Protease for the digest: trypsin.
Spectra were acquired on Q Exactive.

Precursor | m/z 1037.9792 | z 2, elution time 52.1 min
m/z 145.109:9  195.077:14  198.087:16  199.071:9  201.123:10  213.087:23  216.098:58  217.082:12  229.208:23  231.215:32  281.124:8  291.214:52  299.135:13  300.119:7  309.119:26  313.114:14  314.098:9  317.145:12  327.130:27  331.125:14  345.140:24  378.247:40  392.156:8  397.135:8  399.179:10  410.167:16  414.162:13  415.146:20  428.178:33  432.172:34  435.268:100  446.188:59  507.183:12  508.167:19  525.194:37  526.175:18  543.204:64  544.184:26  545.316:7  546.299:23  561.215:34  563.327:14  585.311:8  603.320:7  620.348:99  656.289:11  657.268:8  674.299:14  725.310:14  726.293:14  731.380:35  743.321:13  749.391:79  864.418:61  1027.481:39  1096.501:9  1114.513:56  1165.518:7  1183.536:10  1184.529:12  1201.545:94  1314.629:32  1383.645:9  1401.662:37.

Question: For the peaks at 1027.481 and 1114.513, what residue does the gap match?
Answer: The spacing of 87.032 matches serine (S), whose residue mass is 87.032.

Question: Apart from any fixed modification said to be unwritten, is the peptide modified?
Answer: Yes; acetylation on the N-terminus and an iTRAQ 4-plex tag on K18.

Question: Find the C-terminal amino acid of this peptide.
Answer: Lysine, K.

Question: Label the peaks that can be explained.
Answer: y1 291.21; y2 378.25; y3 435.27; y4 563.33; y5 620.35; y6 749.39; y7 864.42; y8 1027.48; y9 1114.51; y10 1201.55; y11 1314.63; y12 1401.66; b3 345.14; b4 446.19; b5 561.22; b6 674.30; y4-18 545.32; y4-17 546.30; y5-17 603.32; y6-18 731.38; y9-18 1096.50; y10-18 1183.54; y10-17 1184.53; y12-18 1383.65; b2-18 213.09; b3-18 327.13; b4-18 428.18; b5-18 543.20; b5-17 544.18; b6-18 656.29; b6-17 657.27; b7-18 743.32; a3 317.15; TN-18 internal 198.09; TD-18 internal 199.07; LS internal 201.12; TN internal 216.10; TD internal 217.08; NTD-18 internal 313.11; NTD internal 331.13; TNTD internal 432.17; cleaved tag 145.11

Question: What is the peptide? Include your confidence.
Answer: [Acetyl]-STNTDLSLSSYDEGQGSK[iTRAQ4plex] - almost certain